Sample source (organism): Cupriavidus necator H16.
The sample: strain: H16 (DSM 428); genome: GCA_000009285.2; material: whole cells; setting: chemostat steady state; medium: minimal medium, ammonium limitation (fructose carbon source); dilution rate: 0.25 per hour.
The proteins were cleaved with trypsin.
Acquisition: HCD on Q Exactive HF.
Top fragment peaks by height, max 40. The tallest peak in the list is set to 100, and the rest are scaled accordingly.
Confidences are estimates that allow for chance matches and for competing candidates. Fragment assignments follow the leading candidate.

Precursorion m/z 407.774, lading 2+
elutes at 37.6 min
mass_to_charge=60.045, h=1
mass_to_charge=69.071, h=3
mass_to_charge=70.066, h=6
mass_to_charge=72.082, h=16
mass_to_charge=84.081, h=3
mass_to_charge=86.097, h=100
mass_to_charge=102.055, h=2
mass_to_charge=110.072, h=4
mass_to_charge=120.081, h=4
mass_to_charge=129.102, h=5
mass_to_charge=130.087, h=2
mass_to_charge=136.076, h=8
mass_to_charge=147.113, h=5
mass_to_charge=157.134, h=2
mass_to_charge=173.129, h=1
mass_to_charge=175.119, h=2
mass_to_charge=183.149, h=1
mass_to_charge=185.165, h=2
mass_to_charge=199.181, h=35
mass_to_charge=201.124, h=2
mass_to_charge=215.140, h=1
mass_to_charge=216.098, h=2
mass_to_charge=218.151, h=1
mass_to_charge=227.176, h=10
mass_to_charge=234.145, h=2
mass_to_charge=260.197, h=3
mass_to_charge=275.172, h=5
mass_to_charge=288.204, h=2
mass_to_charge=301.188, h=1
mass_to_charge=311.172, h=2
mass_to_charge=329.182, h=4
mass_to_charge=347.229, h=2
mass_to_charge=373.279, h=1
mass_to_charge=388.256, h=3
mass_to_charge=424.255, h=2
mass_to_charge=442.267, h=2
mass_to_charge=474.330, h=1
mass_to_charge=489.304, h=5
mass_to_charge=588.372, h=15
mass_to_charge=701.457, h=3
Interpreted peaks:
m/z 84.081: immonium K-NH3
m/z 86.097: immonium L/I
m/z 129.102: y1-H2O
m/z 130.087: y1-NH3
m/z 147.113: y1
m/z 199.181: a2
m/z 215.140: int(TL)
m/z 216.098: int(NT)
m/z 227.176: b2
m/z 260.197: y2
m/z 311.172: int(LNT-H2O)
m/z 329.182: int(LNT)
m/z 373.279: y3
m/z 424.255: b4-H2O
m/z 442.267: b4
m/z 474.330: y4
m/z 588.372: y5
m/z 701.457: y6
Likeliest peptide: ILNTLLK
How sure: low, 50%
Lower-ranked matches: LLVTLGAK [low, 40%]
Measured neutral mass: 813.533 Da